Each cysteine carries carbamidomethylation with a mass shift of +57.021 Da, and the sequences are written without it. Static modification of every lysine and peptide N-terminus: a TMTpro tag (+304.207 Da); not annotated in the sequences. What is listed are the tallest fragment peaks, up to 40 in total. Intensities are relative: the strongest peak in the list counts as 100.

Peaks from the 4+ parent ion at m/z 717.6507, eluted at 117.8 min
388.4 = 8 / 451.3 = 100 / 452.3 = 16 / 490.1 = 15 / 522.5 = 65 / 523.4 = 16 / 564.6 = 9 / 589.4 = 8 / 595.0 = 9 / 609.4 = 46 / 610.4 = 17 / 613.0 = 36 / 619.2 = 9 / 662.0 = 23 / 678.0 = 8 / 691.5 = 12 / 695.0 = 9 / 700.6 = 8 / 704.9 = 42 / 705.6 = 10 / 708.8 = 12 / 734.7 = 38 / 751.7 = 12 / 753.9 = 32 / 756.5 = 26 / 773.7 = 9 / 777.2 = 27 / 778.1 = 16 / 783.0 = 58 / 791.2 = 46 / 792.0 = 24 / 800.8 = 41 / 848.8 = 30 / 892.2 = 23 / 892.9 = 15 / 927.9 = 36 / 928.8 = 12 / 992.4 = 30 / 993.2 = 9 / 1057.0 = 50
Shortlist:
  KQISSSDILDSAEEFSAK 99%
Molecular formula: C107[13C]21H210N24[15N]6O42
Monoisotopic mass: 2866.5746 Da
Error: -0.3 ppm
Matched intensity: 55%
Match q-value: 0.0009
Taxon: Homo sapiens
Order taken from the database: K1-I3, S4-D7
Ion assignments:
* 451.3 = y1
* 452.3 = y1 M+1
* 490.1 = b3^2
* 522.5 = y2
* 523.4 = y2 M+1
* 609.4 = y3
* 610.4 = y3 M+1
* 678.0 = b7^2
* 734.7 = b8^2
* 756.5 = y4
* 791.2 = b9^2
* 848.8 = b10^2
* 892.2 = b11^2
* 927.9 = b12^2
* 992.4 = b13^2
* 1057.0 = b14^2

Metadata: Derived from Homo sapiens. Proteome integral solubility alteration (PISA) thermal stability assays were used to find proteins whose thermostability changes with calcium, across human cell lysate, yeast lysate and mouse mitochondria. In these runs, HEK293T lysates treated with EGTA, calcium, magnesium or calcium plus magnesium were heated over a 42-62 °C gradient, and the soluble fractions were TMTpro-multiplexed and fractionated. Sample details: strain: HEK293T; material: cell lysate, soluble fraction after heating; treatment: thermal gradient 42-62 °C (PISA); fraction: 3. enzyme=trypsin. Fragmentation by CID; spectra measured on Orbitrap Eclipse. The fragment scans are low resolution (about ±0.5 m/z).